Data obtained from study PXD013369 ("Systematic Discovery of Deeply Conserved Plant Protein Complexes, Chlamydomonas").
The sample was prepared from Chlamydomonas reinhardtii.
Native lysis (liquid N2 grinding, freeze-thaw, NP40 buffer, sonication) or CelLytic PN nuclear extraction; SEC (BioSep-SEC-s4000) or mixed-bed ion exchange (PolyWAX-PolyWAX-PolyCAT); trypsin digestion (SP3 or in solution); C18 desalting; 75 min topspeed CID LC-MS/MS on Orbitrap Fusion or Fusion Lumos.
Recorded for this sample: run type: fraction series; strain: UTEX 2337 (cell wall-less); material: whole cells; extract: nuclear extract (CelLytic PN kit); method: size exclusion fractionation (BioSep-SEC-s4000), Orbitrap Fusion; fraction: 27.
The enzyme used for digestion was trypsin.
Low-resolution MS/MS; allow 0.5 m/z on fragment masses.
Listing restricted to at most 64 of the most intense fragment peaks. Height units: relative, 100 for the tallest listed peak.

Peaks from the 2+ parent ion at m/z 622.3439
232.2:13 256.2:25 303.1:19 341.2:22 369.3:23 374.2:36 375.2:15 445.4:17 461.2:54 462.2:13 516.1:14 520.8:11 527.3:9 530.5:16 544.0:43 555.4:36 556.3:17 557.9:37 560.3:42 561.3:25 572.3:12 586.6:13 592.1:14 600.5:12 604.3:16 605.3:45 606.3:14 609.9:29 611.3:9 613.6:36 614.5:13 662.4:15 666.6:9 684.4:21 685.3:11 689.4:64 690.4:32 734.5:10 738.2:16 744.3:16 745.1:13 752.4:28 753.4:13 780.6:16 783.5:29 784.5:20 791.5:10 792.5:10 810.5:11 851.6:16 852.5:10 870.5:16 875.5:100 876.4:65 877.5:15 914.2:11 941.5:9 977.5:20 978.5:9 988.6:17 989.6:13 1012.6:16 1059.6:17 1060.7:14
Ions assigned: 875.5 -> y_8, 876.4 -> y_8 M+1, 689.4 -> y_7, 461.2 -> y_5, 560.3 -> y_6, 555.4 -> b_5, 374.2 -> y_4, 613.6 -> p-H2O 2+, 690.4 -> y_7 M+1, 783.5 -> b_7, 256.2 -> b_3, 369.3 -> b_4, 341.2 -> a_4, 684.4 -> b_6, 303.1 -> y_3, 1059.6 -> y_10, 988.6 -> y_9, 556.3 -> b_5 M+1, 1012.6 -> b_10, 530.5 -> y_10 2+, 870.5 -> b_8, 1060.7 -> y_10 M+1, 989.6 -> y_9 M+1, 232.2 -> y_2, 462.2 -> y_5 M+1, 685.3 -> b_6 M+1, 941.5 -> b_9, 527.3 -> a_5
Assignment: LAALWEVSAAGR
Conf.: 99%
Alternative assignments: n/a
Formula: C56H90N16O16
Calculated mass: 1242.6721 Da
Precursor mass error: +0.9 ppm
Share of listed intensity explained: 57%
Bond coverage: 9 of 11
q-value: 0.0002
Organism: Chlamydomonas reinhardtii
Observed mass: 1242.673 Da